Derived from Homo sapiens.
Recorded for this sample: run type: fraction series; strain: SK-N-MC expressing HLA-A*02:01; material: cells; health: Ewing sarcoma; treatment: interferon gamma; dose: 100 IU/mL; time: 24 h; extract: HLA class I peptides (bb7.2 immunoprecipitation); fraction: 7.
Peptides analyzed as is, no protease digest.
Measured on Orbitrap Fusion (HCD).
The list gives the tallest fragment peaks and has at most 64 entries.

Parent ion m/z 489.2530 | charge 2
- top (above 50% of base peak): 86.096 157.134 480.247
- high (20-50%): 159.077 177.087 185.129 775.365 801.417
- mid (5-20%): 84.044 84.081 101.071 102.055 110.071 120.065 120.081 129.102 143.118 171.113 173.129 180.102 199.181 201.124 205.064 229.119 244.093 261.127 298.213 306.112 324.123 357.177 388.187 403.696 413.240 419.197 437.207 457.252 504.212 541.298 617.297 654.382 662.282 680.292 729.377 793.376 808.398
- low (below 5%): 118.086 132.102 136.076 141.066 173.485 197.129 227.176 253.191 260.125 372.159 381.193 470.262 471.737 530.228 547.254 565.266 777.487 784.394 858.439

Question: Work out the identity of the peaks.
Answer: 120.07 y1 +T; 177.09 y2 +G; 324.12 y3 +M[Oxidation]; 437.21 y4 +L; 565.27 y5 +Q; 680.29 y6 +D; 793.38 y7 +L; 185.13 b2 +AL; 298.21 b3 +L; 413.24 b4 +D; 541.30 b5 +Q; 654.38 b6 +L; 801.42 b7 +M[Oxidation]; 858.44 b8 +G; 102.06 y1-H2O; 159.08 y2-H2O; 260.13 y3-CH4SO; 306.11 y3-H2O; 419.20 y4-H2O; 547.25 y5-H2O; 662.28 y6-H2O; 729.38 y7-CH4SO; 775.37 y7-H2O; 784.39 b7-NH3; 157.13 a2; 457.25 parent-CH4SO²⁺; 480.25 parent-H2O²⁺; 199.18 internal LL-CO; 201.12 internal LD-CO; 205.06 internal M[Oxidation]G; 227.18 internal LL; 229.12 internal LD; 244.09 internal DQ; 261.13 internal LM[Oxidation]; 357.18 internal LDQ; 470.26 internal LLDQ; 504.21 internal DQLM[Oxidation]; 84.04 immonium Q-NH3; 86.10 immonium L/I; 101.07 immonium Q

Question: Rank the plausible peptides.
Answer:
- ALLDQLM[Oxidation]GT: 0.99